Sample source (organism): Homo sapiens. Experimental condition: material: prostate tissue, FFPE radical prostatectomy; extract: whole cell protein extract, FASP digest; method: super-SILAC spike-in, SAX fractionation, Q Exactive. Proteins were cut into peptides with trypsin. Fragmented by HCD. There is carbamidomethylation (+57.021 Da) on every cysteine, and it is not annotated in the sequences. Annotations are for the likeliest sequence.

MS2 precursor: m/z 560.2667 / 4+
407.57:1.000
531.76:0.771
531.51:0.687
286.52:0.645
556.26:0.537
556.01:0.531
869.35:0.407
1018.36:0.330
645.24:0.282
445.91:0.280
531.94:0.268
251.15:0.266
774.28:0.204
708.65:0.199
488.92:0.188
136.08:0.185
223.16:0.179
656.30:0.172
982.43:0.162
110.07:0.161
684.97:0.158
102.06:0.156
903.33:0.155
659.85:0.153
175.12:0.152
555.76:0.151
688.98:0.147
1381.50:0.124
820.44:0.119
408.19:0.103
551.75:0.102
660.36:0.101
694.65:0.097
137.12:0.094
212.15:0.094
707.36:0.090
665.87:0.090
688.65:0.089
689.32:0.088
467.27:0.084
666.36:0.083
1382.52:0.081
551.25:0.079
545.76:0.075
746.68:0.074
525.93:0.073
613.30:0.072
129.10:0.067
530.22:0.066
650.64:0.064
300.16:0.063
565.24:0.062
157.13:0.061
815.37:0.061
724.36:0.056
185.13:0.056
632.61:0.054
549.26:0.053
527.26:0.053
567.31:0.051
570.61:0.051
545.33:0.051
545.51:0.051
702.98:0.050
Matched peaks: 175.12 y1, 545.33 y4, 286.52 y6+++, 407.57 y9+++, 445.91 y10+++, 488.92 y11+++, 531.94 y12+++, 613.30 y14+++, 656.30 y15+++, 531.51 y16++++, 530.22 b4, 645.24 b5, 774.28 b6, 903.33 b7, 1018.36 b8, 1381.50 b11, 565.24 b13+++, 688.65 b16+++, 659.85 y10-NH3++, 724.36 y11-NH3++, 555.76 precursor-H2O++++, 556.01 precursor-NH3++++, 746.68 precursor+++, 102.06 imm(E), 136.08 imm(Y), 531.76 y16++++ isotope, 556.26 precursor-NH3++++ isotope
Best match: DREEDEEDAYERRKLER
Match confidence: 99%
Molecular formula: C90H144N30O37 | Theoretical neutral mass: 2237.0309 Da | Precursor error: +3.0 ppm | Explained intensity: 66% | Protein match: RNA-binding protein 25 (RBM25, P49756) | Organism: Homo sapiens | Residues the ladder does not order: A9-E11, K14-E16